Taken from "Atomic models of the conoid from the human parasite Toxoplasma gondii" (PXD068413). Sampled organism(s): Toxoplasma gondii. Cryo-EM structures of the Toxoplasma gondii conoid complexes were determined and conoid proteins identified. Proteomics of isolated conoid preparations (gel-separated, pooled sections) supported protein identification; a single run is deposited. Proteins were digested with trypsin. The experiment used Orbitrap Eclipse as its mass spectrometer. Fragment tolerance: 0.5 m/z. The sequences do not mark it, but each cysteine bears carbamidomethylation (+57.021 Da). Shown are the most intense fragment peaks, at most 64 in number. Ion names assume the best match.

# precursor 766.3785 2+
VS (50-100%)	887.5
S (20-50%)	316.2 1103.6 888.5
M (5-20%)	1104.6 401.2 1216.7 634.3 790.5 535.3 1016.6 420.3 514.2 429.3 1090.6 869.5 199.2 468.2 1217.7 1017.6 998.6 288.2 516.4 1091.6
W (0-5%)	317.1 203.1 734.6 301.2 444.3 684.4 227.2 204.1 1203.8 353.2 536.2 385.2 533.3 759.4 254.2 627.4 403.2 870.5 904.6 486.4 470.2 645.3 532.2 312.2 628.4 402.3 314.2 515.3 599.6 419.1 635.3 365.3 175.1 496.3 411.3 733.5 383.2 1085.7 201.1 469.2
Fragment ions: 420.3 -> y4, 535.3 -> y5 +D, 634.3 -> y6 +V, 733.5 -> y7 +V, 790.5 -> y8 +G, 887.5 -> y9 +P, 444.3 -> y9++, 1016.6 -> y10 +E, 1103.6 -> y11 +S, 1216.7 -> y12 +L, 203.1 -> b2 +SD, 316.2 -> b3 +I, 429.3 -> b4 +L, 516.4 -> b5 +S, 645.3 -> b6 +E, 403.2 -> y4-NH3, 869.5 -> y9-H2O, 998.6 -> y10-H2O, 411.3 -> b4-H2O, 627.4 -> b6-H2O, 175.1 -> a2, 288.2 -> a3, 401.2 -> a4, 536.2 -> y5 isotope, 635.3 -> y6 isotope, 888.5 -> y9 isotope, 1017.6 -> y10 isotope, 1104.6 -> y11 isotope, 1217.7 -> y12 isotope
Sequence: SDILSEPGVVDSEGK
Assignment confidence: 0.99
Calculated monoisotopic mass: 1530.7413 Da | Matched intensity: 74% | Backbone bonds with an ion: 10 of 14 | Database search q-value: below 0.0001